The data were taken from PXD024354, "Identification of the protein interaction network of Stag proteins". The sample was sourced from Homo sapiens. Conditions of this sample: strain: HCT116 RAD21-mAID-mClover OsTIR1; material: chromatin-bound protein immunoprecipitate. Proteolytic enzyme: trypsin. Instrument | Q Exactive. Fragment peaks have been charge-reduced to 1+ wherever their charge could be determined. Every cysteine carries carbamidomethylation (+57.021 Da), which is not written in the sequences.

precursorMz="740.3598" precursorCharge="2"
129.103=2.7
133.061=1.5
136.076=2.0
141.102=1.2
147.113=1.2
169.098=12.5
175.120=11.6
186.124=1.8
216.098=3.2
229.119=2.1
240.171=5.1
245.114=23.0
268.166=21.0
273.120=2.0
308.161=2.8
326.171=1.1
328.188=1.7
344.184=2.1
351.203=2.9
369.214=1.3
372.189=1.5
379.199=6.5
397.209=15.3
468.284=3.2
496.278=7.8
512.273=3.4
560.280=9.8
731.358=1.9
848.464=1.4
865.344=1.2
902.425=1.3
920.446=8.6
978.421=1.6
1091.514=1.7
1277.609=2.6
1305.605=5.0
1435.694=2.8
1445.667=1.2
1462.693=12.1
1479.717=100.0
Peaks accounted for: 175.120 [y1], 560.280 [y5], 216.098 [b2], 273.120 [b3], 372.189 [b4], 920.446 [b9], 1305.605 [b13], 865.344 [y8-NH3], 978.421 [y9-NH3], 1091.514 [y10-NH3], 1277.609 [a13], 731.358 [prec-H2O++], 1479.717 [prec]
ID: NTGVILANDANAER plus a sodium ion in place of a proton (+21.982 Da), site not determined, probability 40%
Measured neutral mass: 1478.705 Da